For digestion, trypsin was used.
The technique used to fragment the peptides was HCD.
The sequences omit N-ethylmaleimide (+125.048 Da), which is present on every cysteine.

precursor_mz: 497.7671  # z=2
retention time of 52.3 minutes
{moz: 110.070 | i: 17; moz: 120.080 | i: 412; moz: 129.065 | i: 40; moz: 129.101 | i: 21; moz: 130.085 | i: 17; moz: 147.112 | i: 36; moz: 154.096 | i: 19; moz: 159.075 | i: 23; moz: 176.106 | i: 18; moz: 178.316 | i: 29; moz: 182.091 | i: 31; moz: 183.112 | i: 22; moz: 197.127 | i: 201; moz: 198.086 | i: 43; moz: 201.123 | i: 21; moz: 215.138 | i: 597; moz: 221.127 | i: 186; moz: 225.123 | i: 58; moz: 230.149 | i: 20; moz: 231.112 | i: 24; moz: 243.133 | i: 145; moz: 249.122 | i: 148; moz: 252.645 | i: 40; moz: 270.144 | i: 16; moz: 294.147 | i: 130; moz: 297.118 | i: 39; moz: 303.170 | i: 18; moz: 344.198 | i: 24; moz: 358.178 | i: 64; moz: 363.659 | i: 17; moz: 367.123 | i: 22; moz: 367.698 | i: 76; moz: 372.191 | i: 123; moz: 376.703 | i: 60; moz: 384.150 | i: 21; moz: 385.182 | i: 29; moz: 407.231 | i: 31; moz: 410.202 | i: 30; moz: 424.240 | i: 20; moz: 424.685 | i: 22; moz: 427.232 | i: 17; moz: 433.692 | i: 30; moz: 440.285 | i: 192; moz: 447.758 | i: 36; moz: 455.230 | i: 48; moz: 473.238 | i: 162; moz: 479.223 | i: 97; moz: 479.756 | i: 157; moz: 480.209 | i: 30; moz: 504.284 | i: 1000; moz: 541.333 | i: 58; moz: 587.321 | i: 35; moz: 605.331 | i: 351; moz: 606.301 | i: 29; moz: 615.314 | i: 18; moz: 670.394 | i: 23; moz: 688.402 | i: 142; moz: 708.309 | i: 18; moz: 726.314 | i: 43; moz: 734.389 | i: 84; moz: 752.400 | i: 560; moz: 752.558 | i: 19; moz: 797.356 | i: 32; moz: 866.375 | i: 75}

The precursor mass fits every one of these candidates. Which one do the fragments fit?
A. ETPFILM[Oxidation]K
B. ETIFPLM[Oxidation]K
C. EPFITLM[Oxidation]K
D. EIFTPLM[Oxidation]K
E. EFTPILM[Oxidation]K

Answer: D

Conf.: 99%
Identified fragments:
147.112: y1
294.147: y2
407.231: y3
504.284: y4
252.645: y4++
605.331: y5
303.170: y5++
752.400: y6
376.703: y6++
243.133: b2
129.101: y1-H2O
130.085: y1-NH3
230.149: y2-CH4SO
440.285: y4-CH4SO
541.333: y5-CH4SO
587.321: y5-H2O
688.402: y6-CH4SO
734.389: y6-H2O
367.698: y6-H2O++
424.240: y7-H2O++
225.123: b2-H2O
372.191: b3-H2O
473.238: b4-H2O
215.138: a2
221.127: internal FT-CO
231.112: internal FT-H2O
249.122: internal FT
358.178: internal PLM[Oxidation]
120.080: imm(F)